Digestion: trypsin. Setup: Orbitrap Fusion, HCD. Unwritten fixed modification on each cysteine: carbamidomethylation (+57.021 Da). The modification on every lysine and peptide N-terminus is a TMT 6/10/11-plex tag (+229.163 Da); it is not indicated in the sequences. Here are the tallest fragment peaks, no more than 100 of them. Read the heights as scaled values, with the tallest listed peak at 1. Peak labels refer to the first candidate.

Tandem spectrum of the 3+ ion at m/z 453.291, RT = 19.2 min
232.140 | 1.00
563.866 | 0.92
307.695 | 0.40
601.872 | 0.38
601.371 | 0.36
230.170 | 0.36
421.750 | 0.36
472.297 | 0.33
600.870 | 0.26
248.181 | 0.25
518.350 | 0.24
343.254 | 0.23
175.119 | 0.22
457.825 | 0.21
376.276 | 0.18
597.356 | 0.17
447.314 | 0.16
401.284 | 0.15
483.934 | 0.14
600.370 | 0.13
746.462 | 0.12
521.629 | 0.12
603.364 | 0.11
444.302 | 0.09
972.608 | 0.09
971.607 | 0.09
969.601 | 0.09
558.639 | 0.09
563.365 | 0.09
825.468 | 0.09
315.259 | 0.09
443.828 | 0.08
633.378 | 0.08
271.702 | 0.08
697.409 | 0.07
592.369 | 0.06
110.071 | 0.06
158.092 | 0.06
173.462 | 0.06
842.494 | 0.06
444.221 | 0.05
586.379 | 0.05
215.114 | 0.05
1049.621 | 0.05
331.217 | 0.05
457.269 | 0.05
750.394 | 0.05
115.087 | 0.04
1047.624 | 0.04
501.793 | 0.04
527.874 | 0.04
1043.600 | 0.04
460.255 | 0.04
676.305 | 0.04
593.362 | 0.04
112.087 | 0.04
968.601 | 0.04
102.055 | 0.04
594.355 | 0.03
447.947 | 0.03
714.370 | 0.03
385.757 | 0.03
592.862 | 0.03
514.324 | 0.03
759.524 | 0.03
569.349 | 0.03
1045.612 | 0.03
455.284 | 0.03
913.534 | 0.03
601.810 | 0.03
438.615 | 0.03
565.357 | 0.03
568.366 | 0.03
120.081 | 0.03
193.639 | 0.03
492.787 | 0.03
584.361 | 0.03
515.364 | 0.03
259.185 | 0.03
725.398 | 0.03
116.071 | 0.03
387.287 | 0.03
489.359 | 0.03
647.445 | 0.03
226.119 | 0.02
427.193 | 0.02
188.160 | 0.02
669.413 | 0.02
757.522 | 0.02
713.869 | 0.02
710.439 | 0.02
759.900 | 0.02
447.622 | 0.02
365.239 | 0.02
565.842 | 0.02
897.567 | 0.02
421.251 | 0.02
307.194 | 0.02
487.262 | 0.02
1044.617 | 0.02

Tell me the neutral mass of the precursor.
Multiplying (m/z − 1.00728) by 3 gives a neutral mass of 1356.851 Da.

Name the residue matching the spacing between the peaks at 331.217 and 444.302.
gap=113.085; residue=leucine or isoleucine (L/I); residue mass=113.084

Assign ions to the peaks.
175.119 -> y1 +R, 232.140 -> y2 +G, 444.221 -> y4 +PD, 514.324 -> y7^2 +LKL, 331.217 -> b1 +T, 444.302 -> b2 +L, 401.284 -> b3^2 +K, 457.825 -> b4^2 +L, 563.866 -> b6^2 +PD, 158.092 -> y1-NH3, 215.114 -> y2-NH3, 427.193 -> y4-NH3, 112.087 -> imm(R-NH3), 230.170 -> intact tag

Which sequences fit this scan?
TLKLPDGR - 0.98

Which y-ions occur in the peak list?
y1, y2, y4 and y7.

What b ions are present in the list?
b1, b2, b3, b4 and b6.